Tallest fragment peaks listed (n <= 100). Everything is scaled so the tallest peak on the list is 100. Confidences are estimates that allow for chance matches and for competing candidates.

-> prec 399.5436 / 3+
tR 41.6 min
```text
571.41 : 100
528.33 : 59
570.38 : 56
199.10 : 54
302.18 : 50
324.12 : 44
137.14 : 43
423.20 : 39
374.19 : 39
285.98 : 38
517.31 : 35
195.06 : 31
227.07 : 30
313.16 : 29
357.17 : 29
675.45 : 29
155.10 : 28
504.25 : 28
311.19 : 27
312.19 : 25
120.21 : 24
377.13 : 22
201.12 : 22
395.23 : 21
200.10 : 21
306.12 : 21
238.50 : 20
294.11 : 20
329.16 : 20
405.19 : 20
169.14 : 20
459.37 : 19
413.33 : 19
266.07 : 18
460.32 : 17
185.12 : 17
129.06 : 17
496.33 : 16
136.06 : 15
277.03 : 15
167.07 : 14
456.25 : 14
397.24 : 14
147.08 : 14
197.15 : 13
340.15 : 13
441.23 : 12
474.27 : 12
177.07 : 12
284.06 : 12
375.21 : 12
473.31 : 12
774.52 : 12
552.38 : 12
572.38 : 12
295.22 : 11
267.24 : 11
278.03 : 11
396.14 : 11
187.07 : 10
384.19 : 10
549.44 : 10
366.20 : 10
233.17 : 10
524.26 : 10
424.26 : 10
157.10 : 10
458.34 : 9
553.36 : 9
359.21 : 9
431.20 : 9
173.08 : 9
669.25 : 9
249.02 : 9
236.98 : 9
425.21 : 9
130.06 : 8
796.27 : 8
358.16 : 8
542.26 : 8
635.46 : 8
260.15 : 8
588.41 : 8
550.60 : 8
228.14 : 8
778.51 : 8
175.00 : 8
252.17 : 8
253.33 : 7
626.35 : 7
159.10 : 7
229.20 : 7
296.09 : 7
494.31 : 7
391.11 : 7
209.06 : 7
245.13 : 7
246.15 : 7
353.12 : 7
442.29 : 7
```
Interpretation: VEGHVFPEFK[Label:13C(6)15N(2)] - confident
Modified residues: a heavy SILAC label on K10; Elemental formula: C51[13C]6H81N11[15N]2O15; Monoisotopic mass: 1195.6117 Da; Precursor mass error: -2.3 ppm; Taxon: Homo sapiens; Neutral mass: 1195.609 Da; Order not shown by the fragments: E2-G3
Peak identities:
mz,ion
528.33,y4
302.18,y2
137.14,y1-H2O
423.20,b4
675.45,y5
155.10,y1
201.12,a2
405.19,b4-H2O
456.25,y7 2+
774.52,y6
549.44,y9 2+
424.26,b4 M+1
431.20,y3
669.25,b6

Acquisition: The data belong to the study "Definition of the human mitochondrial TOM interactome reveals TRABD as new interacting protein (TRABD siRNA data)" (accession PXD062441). Source organism: Homo sapiens. The sample: strain: HEK293 Flp-In T-REx; material: whole cell lysate; medium: SILAC DMEM high glucose with 10% dialyzed FBS; time: 72 h after siRNA transfection; silac mix: TRABD siRNA versus non-targeting siRNA. The protein sample was treated with trypsin for digestion. The fragmentation method was HCD, and the measurements were made on Orbitrap Ascend. Expect fragment mass errors of up to 0.5 m/z.